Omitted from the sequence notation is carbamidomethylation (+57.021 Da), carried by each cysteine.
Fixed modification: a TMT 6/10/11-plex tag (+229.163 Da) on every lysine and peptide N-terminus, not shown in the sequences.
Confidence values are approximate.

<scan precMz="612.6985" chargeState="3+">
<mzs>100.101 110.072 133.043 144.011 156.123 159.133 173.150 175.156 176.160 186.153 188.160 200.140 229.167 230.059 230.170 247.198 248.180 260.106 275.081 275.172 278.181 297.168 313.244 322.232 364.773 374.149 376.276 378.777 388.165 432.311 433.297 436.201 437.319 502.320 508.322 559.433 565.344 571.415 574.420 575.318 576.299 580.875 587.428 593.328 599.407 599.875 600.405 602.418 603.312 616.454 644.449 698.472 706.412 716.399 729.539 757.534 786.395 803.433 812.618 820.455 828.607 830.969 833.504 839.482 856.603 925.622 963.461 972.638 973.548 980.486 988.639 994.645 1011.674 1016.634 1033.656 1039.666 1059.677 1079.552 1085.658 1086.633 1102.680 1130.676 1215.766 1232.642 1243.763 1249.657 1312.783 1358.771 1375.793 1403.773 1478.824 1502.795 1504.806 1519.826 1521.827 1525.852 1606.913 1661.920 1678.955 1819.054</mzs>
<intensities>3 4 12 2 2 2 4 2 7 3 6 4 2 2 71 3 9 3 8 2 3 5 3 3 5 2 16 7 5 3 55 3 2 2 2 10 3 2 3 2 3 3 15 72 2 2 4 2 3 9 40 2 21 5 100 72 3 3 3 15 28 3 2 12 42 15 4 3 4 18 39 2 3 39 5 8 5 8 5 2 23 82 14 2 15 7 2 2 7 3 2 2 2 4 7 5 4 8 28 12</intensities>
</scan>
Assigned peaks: imm(C(cam)) 133.043, whole tag 230.170, int. VC 260.106, int. CN 275.081, y3++ 297.168, int. VCN 374.149, y1 376.276, int. CNL 388.165, y2 433.297, a1 559.433, y3-H2O 575.318, y3-NH3 576.299, b1 587.428, y3 593.328, a2 616.454, b2 644.449, y4 706.412, a3 729.539, b3 757.534, y5-NH3 803.433, y5 820.455, a4 828.607, b4 856.603, y6-NH3 963.461, y6 980.486, a5 988.639, b5 1016.634, y7 1079.552, a6 1102.680, b6 1130.676, a7 1215.766, y9-NH3 1232.642, b7 1243.763, y9 1249.657
Best candidate: KGIVCNLCGK
Reliability: 99%
PTMs: only the fixed ones | Explained intensity: 75% | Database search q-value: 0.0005 | Protein: Zinc finger CCHC domain-containing protein 3 (ZCCHC3, Q9NUD5) | Measured neutral mass: 1835.074 Da | Stretches of unproven order: none

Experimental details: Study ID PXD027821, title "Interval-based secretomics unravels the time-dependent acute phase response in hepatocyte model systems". organism=Homo sapiens. Conditions of this sample: material: secretome (cell culture supernatant). The digesting enzyme was trypsin. The measurements were made on Q Exactive.